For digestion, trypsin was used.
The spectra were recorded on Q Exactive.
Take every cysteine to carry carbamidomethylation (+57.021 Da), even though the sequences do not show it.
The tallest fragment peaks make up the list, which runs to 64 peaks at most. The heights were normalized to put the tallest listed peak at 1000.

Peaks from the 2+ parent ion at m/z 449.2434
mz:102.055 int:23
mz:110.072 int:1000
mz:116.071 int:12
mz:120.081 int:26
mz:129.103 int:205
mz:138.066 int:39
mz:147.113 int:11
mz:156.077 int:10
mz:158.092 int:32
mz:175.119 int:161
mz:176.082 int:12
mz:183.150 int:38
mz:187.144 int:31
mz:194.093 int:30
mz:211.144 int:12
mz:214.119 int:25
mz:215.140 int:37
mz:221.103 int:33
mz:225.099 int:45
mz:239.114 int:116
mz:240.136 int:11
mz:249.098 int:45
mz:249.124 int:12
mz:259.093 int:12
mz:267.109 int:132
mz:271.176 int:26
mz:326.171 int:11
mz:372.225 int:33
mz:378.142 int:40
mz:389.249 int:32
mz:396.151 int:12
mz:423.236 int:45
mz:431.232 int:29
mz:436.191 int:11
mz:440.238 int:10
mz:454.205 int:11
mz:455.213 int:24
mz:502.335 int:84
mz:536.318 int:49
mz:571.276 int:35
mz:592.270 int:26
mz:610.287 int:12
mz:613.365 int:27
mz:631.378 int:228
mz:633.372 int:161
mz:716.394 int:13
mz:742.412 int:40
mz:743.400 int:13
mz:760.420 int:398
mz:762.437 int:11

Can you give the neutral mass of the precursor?
That works out to 896.472 Da: (m/z − 1.00728) × 2.

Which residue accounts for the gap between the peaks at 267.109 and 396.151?
Peak-to-peak difference 129.042; matches glutamate (E), residue mass 129.043.

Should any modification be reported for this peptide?
No, there is none to report.

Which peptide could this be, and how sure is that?
#1 HEEITIR	0.99

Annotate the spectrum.
- y1, 175.12
- y3, 389.25
- y4, 502.34
- y5, 631.38
- y6, 760.42
- b2, 267.11
- b3, 396.15
- b5, 610.29
- y1-NH3, 158.09
- y2-NH3, 271.18
- y3-NH3, 372.23
- y5-H2O, 613.37
- y6-H2O, 742.41
- y6-NH3, 743.40
- b2-H2O, 249.10
- b3-H2O, 378.14
- b5-H2O, 592.27
- a2, 239.11
- precursor-H2O²⁺, 440.24
- internal-IT-CO, 187.14
- internal-IT, 215.14
- internal-EE, 259.09
- immonium E, 102.06
- immonium H, 110.07

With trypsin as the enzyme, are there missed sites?
Missed sites: 0.